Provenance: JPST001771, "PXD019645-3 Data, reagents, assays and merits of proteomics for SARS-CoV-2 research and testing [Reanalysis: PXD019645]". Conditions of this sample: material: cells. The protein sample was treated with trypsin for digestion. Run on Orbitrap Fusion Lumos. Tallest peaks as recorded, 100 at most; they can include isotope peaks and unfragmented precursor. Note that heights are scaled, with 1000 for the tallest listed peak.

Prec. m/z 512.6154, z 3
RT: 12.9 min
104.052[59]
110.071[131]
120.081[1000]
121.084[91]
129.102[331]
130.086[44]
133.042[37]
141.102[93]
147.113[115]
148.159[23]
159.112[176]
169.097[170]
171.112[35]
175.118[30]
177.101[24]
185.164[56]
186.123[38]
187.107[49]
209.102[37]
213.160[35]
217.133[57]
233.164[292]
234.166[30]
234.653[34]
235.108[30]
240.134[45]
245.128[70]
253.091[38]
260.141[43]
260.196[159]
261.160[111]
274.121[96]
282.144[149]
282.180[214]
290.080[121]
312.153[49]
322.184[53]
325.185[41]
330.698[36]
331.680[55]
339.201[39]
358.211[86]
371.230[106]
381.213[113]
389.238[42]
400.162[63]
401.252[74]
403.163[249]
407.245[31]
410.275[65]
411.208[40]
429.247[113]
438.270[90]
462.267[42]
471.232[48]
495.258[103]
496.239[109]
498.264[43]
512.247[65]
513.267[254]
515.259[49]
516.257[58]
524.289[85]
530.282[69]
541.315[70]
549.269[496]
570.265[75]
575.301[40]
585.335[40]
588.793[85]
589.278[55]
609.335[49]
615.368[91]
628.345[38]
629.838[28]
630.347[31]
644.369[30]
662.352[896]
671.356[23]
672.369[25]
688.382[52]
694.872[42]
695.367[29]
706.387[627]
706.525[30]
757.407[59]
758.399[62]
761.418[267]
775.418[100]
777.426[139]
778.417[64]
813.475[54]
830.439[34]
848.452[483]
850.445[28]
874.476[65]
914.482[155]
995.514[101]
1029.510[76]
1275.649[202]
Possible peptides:
1. MKPALFSVLC[Carbamidomethyl]EIK | confident, 99%
Modified residues: carbamidomethylation on C10
Monoisotopic mass: 1534.8251 Da
Mass error: -0.5 ppm
Intensity explained: 62%
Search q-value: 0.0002
Neutral mass: 1534.824 Da
Fragment assignments: {"120.081": "F immonium", "662.352": "y5", "549.269": "y4", "848.452": "y7", "129.102": "y1-H2O", "233.164": "int. LF-CO", "761.418": "y6", "403.163": "int. LC[Carbamidomethyl]E", "282.180": "int. PAL", "159.112": "int. SV-CO", "169.097": "int. PA", "260.196": "y2", "290.080": "int. C[Carbamidomethyl]E", "147.113": "y1", "381.213": "y6(2+)", "429.247": "int. PALF", "261.160": "int. LF", "371.230": "y3-H2O", "995.514": "y8", "775.418": "b7", "274.121": "int. LC[Carbamidomethyl]", "141.102": "int. PA-CO", "121.084": "F immonium isotope", "524.289": "b5-NH3", "541.315": "b5", "874.476": "b8", "410.275": "int. KPAL", "757.407": "b7-H2O", "104.052": "M immonium", "185.164": "int. VL-CO", "331.680": "y5(2+)", "688.382": "b6", "187.107": "int. SV", "130.086": "y1-NH3", "498.264": "y8(2+)", "260.141": "b2", "389.238": "y3", "411.208": "b4-NH3", "133.042": "C(cam) immonium", "213.160": "int. VL", "830.439": "y7-H2O", "234.166": "int. LF-CO isotope", "235.108": "int. FS", "671.356": "b6-NH3"}